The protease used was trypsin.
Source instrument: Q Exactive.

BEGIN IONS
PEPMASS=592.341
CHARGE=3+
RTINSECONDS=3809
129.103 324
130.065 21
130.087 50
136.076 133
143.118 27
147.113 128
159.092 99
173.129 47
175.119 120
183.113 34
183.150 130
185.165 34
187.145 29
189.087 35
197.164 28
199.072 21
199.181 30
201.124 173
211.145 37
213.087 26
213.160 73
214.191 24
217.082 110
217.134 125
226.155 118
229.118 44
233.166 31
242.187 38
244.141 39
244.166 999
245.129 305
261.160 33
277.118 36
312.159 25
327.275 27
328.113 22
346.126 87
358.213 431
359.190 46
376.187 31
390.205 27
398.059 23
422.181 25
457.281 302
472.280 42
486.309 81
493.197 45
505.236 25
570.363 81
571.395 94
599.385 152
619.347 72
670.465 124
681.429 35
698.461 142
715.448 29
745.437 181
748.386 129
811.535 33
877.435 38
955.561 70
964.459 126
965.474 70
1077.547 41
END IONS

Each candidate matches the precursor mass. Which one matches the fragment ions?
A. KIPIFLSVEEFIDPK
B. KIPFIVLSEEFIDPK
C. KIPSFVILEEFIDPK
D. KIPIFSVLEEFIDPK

B; KIPFIVLSEEFIDPK.

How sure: 99%
Assigned peaks: 129.103 (y1-H2O), 130.087 (y1-NH3), 147.113 (y1), 214.191 (a2), 226.155 (y2-H2O), 242.187 (b2), 244.166 (y2), 328.113 (int(SEE-H2O)), 346.126 (int(SEE)), 358.213 (int(IPF)), 359.190 (y3), 376.187 (int(FID)), 390.205 (int(EFI)), 457.281 (int(PFIV)), 472.280 (y4), 486.309 (b4), 493.197 (int(SEEF)), 570.363 (int(PFIVL)), 571.395 (a5), 599.385 (b5), 619.347 (y5), 670.465 (a6), 681.429 (b6-NH3), 698.461 (b6), 748.386 (y6), 811.535 (b7), 877.435 (y7), 964.459 (y8), 1077.547 (y9)